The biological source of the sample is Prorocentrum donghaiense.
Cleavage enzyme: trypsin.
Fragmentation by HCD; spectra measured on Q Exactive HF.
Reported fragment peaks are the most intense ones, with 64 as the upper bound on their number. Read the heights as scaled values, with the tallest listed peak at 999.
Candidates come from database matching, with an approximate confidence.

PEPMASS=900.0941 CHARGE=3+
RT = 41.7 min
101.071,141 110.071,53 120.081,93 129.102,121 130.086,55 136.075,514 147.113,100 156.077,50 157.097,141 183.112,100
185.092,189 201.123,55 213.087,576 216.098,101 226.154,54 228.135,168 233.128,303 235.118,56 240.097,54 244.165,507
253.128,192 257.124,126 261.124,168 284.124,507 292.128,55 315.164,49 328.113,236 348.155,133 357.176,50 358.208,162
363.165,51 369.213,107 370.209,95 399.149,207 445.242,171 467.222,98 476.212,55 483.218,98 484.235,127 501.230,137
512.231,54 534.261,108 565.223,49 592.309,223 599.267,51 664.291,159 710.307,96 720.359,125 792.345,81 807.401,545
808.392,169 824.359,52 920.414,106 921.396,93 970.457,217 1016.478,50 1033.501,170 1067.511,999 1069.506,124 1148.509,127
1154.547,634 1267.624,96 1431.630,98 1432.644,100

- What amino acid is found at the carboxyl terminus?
  K (lysine).

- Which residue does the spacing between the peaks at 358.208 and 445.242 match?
  Here the gap is 87.034, a match for serine (S) with its residue mass of 87.032.

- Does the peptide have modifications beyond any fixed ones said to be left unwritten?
  Negative.

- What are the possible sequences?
  GAVSDAYQQIDPDAISPYSQFSNPK
How sure: 99%
Also possible: none found

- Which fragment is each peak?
    101.071 a2
  120.081 imm(F)
  129.102 y1-H2O
  130.086 y1-NH3
  136.075 imm(Y)
  147.113 y1
  157.097 internal-SP-CO
  183.112 internal-IS-H2O
  185.092 internal-SP
  201.123 internal-IS
  213.087 internal-DP
  216.098 internal-SQ
  226.154 y2-H2O
  228.135 b3
  233.128 internal-PY-CO
  244.165 y2
  257.124 internal-QQ
  261.124 internal-PY
  284.124 internal-PDA
  292.128 internal-YQ
  315.164 b4
  328.113 internal-DPD
  348.155 internal-SPY
  357.176 internal-QID
  358.208 y3
  363.165 internal-AYQ
  369.213 internal-AISP
  370.209 internal-QQI
  399.149 internal-DPDA
  445.242 y4
  476.212 internal-PYSQ
  483.218 b6-H2O
  501.230 b6
  534.261 y9²⁺
  592.309 y5
  664.291 b7
  720.359 y6
  792.345 b8
  807.401 y7
  920.414 b9
  970.457 y8
  1016.478 b10-NH3
  1033.501 b10
  1067.511 y9
  1148.509 b11
  1154.547 y10
  1267.624 y11
  1431.630 b14
  1432.644 b14 isotope

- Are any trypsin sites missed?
  No missed sites.